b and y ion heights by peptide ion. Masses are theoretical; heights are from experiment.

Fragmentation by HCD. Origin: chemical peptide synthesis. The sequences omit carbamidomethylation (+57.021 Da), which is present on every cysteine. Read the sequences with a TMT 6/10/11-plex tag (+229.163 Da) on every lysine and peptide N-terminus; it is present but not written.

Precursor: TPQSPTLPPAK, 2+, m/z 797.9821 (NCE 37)
331.22 31 b1+
376.28 12 y1+
447.31 3 y2+
544.37 15 y3+
556.33 9 b3+
632.88 1 y10++
641.42 100 y4+
643.36 11 b4+
754.50 6 y5+
841.46 11 b6+
855.55 2 y6+
952.60 12 y7+
954.55 15 b7+
1039.63 4 y8+
1264.75 6 y10+

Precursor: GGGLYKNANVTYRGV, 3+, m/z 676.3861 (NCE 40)
118.09 3 y1+
175.11 6 y2+
287.19 11 b1+
331.21 10 y3+
344.21 5 b2+
401.23 22 b3+
494.27 12 y4+
514.32 32 b4+
517.82 31 b6++
574.85 39 b7++
595.32 22 y5+
610.36 32 b8++
667.39 100 b9++
675.89 16 y10++
677.38 25 b5+
694.39 20 y6+
716.92 29 b10++
757.42 10 y11++
767.44 23 b11++
808.43 14 y7+
842.47 4 y13++
848.97 14 b12++
870.98 6 y14++
879.47 15 y8+
993.51 18 y9+

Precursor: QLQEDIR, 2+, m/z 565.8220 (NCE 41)
175.12 28 y1+
288.20 100 y2+
358.23 23 b1+
403.23 3 y3+
471.31 13 b2+
599.37 10 b3+
660.33 2 y5+
728.41 7 b4+
773.42 4 y6+
843.44 35 b5+

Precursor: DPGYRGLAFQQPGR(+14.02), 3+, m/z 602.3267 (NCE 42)
172.11 33 y3++
189.13 30 y1+
246.16 2 y2+
343.21 24 y3+
345.20 100 b1+
409.72 4 b5++
438.23 2 b6++
442.25 2 b2+
471.27 8 y4+
494.77 2 b7++
499.27 15 b3+
530.29 9 b8++
572.32 2 y10++
599.33 11 y5+
603.83 6 b9++
653.85 4 y11++
662.33 6 b4+
667.86 5 b10++
730.89 33 y13++
731.89 40 b11++
746.39 8 y6+
817.43 9 y7+
818.44 7 b5+
930.52 2 y8+
987.54 7 y9+
988.54 7 b7+

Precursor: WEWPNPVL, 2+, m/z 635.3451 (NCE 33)
132.10 1 y1+
231.17 2 y2+
328.22 21 y3+
416.25 3 b1+
539.32 1 y5+
545.29 20 b2+
731.37 58 b3+
828.42 2 b4+
942.47 100 b5+

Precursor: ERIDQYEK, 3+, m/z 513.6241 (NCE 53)
253.16 4 y2++
258.16 83 b2++
314.70 5 b3++
359.21 51 b1+
372.22 100 b4++
376.28 57 y1+
436.25 9 b5++
505.32 42 y2+
515.31 14 b2+
628.40 5 b3+
668.38 10 y3+
743.42 23 b4+
796.44 3 y4+
871.48 4 b5+
911.47 2 y5+